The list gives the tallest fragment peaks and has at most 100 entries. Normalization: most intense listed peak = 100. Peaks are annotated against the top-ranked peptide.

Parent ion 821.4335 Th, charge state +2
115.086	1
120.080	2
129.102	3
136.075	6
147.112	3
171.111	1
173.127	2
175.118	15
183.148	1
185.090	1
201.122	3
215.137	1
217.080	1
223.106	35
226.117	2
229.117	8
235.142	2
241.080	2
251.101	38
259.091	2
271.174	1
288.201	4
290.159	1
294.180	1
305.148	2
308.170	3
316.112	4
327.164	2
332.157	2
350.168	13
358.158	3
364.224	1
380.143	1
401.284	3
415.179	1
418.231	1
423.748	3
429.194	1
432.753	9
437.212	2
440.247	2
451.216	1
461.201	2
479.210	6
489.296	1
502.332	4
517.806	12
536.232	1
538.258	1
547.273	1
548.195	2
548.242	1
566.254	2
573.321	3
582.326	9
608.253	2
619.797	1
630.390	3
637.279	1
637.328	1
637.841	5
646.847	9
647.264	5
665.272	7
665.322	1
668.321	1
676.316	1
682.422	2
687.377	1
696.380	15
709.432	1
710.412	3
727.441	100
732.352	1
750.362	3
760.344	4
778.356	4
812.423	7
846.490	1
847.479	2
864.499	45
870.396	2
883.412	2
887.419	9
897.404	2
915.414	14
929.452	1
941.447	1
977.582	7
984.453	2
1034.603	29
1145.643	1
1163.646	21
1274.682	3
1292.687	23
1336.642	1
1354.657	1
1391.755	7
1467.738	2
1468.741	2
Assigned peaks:
175.12,y1 +R
288.20,y2 +I
401.28,y3 +I
502.33,y4 +T
630.39,y5 +Q
727.44,y6 +P
864.50,y7 +H
432.75,y7 2+
977.58,y8 +L
489.30,y8 2+
1034.60,y9 +G
517.81,y9 2+
1163.65,y10 +E
582.33,y10 2+
1292.69,y11 +E
646.85,y11 2+
1391.76,y12 +V
696.38,y12 2+
251.10,b2 +SY
350.17,b3 +V
479.21,b4 +E
608.25,b5 +E
665.27,b6 +G
778.36,b7 +L
915.41,b8 +H
1354.66,b12
1467.74,b13 +I
271.17,y2-NH3
709.43,y6-H2O
710.41,y6-NH3
846.49,y7-H2O
847.48,y7-NH3
423.75,y7-H2O 2+
1145.64,y10-H2O
573.32,y10-H2O 2+
1274.68,y11-H2O
637.84,y11-H2O 2+
687.38,y12-H2O 2+
332.16,b3-H2O
461.20,b4-H2O
647.26,b6-H2O
760.34,b7-H2O
897.40,b8-H2O
1336.64,b12-H2O
223.11,a2
451.22,a4
637.28,a6
750.36,a7
887.42,a8
812.42,precursor-H2O 2+
171.11,internal GL
201.12,internal VE-CO
215.14,internal TI
226.12,internal PQ
229.12,internal VE
241.08,internal EE-H2O
259.09,internal EE
308.17,internal GLH
316.11,internal EEG
327.16,internal PQT
358.16,internal VEE
415.18,internal VEEG
429.19,internal EEGL
437.21,internal EGLH
440.25,internal PQTI
136.08,imm. Y
1468.74,b13 isotope
Best hit: SYVEEGLHPQTIIR
Match probability: 0.99
Mods: none | Monoisotopic mass: 1640.8522 Da | Mass error: +0.1 ppm | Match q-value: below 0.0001 | Protein: T-complex protein 1 subunit eta (CCT7, A0A671TU70) | Species: Sparus aurata

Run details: The biological source of the sample is Sparus aurata. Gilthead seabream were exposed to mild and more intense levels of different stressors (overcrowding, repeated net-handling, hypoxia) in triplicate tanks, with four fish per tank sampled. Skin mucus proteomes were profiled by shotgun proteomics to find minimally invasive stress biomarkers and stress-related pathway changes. Recorded for this sample: material: skin mucus; treatment: hypoxia. Digestion was done with trypsin. The mass spectrometer was Q Exactive.